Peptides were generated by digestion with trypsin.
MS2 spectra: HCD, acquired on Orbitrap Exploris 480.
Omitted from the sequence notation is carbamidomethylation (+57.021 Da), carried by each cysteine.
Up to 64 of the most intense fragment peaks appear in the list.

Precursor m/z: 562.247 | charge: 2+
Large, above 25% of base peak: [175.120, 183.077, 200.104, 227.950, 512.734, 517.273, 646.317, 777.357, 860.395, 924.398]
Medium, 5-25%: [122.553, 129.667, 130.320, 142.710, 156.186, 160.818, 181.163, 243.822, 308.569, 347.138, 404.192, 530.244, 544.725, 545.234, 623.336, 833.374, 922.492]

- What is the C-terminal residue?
  R, arginine.

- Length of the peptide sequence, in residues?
  Length: 9 residues.

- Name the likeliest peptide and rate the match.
  #1 AQM(ox)MELNDR (prob. 0.99)

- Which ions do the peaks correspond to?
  {"175.120": "y1", "404.192": "y3", "517.273": "y4", "646.317": "y5", "777.357": "y6", "924.398": "y7", "200.104": "b2", "347.138": "b3", "860.395": "y7-CH4SO", "183.077": "b2-NH3"}

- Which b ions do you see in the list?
  b2 and b3.